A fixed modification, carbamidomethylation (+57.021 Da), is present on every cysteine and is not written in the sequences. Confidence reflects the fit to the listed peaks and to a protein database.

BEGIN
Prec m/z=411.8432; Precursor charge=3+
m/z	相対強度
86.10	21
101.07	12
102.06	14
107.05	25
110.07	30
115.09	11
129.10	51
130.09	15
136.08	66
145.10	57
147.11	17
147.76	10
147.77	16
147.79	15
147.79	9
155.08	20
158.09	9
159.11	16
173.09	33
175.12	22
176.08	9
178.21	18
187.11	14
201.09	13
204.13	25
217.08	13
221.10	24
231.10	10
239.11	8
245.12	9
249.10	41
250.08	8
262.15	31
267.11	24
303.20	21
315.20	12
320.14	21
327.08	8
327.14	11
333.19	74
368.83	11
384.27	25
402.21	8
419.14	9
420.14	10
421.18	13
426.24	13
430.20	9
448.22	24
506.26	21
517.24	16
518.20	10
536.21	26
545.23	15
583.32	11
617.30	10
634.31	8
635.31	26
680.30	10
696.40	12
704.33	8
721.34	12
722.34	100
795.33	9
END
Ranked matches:
* [Glu->pyro-Glu]-EHATDYSN[Deamidated]ASR [0.99]
Calculated mass: 1232.5058 Da
Share of listed intensity explained: 36%
Bonds covered: 8 of 10
Order taken from the database: E1-H2, Y6-S7
Peak identities: imm(E) 102.06; imm(H) 110.07; imm(Y) 136.08; y1-17 158.09; y1 175.12; a2 221.10; y2-17 245.12; b2 249.10; y2 262.15; b3 320.14; y3 333.19; b4 421.18; y4-18 430.20; y4 448.22; y5-18 517.24; b5-18 518.20; b5 536.21; y6-18 680.30; y7-18 795.33

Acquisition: The sample is from Borreliella burgdorferi. Recorded for this sample: run type: fraction series; strain: B31-5A4; extract: total proteome, high pH reversed-phase fractionation; fraction: fraction 3.